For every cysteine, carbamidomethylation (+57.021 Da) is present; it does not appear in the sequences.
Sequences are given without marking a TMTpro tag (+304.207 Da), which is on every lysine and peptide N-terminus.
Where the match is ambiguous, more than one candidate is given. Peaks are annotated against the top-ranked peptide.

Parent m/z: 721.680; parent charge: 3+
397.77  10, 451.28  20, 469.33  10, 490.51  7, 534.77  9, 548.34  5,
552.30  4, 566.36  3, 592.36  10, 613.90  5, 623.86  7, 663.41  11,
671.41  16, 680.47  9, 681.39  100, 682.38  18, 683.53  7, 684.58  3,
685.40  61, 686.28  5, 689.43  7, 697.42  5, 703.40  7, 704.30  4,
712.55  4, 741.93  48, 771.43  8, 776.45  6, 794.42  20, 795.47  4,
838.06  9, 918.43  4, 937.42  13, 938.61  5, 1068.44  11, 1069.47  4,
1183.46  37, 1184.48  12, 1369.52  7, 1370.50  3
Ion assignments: 451.28 y1 +K | 566.36 y2 +D | 681.39 y3 +N(deam) | 794.42 y4 +I | 397.77 y4 2+ | 613.90 y7 2+ +MDW | 937.42 b5 | 469.33 b5 2+ | 1068.44 b6 +M | 534.77 b6 2+ | 1183.46 b7 +D | 592.36 b7 2+ | 1369.52 b8 +W | 685.40 b8 2+ | 741.93 b9 2+ +I | 663.41 y8 2+ or y3-H2O | 682.38 y3 13C | 795.47 y4 13C | 938.61 b5 13C | 1069.47 b6 13C | 1184.48 b7 13C | 1370.50 b8 13C
Top hit: ECEDVMDWIN(deam)DK (prob. 0.99)
Modified residues: deamidation on N10 | Molecular formula: C80[13C]14H145N17[15N]4O32S2 | Calculated mass: 2162.0157 Da | Share of listed intensity explained: 79% | Cleavages seen: 7 of 11 | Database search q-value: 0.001

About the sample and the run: The sample was obtained from Homo sapiens. Sample conditions: material: retina (macular punch inferior to fovea); mixed in multiplex: post-mortem interval 12 h and 18 h, 7 donors; fraction: high pH fraction 20% acetonitrile. The enzyme used for digestion was trypsin. Spectra were acquired by CID fragmentation; the instrument was Orbitrap Eclipse. MS2 resolution: low (0.5 m/z tolerance).